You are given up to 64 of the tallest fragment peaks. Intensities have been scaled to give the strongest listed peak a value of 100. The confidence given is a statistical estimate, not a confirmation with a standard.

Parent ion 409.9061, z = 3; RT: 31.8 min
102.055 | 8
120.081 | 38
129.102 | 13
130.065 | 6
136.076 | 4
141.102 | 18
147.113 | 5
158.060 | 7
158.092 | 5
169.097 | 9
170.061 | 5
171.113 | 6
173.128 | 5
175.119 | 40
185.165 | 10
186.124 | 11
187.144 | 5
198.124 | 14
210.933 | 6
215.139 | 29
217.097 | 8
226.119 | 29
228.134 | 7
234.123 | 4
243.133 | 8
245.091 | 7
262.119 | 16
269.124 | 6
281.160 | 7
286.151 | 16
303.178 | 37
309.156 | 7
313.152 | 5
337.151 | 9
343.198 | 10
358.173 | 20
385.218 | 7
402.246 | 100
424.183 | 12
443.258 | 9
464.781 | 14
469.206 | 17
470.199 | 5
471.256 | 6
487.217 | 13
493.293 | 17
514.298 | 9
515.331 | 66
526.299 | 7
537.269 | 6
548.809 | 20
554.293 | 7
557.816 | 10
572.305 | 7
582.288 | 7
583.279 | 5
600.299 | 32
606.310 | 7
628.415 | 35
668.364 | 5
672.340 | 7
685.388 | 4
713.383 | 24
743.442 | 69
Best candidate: IEGK[Carbamidomethyl]DIIVQR
Confidence in the match: 70%
Alternatives: [Carbamidomethyl]-IEGKDIIVQR (prob. 20%)
Positional isomers that this scan does not fully resolve.
Taxon: Clostridioides difficile
Marked peaks (best match): Imm-E at 102.055 | y1-NH3 at 158.092 | y1 at 175.119 | a2 at 215.139 | internal VQ at 228.134 | b2 at 243.133 | y2-NH3 at 286.151 | y2 at 303.178 | internal GK[Carbamidomethyl]D at 358.173 | y3-NH3 at 385.218 | y3 at 402.246 | y7²⁺ at 464.781 | internal GK[Carbamidomethyl]DI at 471.256 | internal EGK[Carbamidomethyl]D at 487.217 | y8²⁺ at 493.293 | y4 at 515.331 | y9-H2O²⁺ at 548.809 | y9²⁺ at 557.816 | a5 at 572.305 | b5-H2O at 582.288 | b5-NH3 at 583.279 | b5 at 600.299 | y5 at 628.415 | a6 at 685.388 | b6 at 713.383 | y6 at 743.442

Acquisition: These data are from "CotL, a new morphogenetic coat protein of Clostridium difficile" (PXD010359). In terms of species, the sample is from Clostridioides difficile 630. The digesting enzyme was trypsin. Setup: Q Exactive HF, HCD.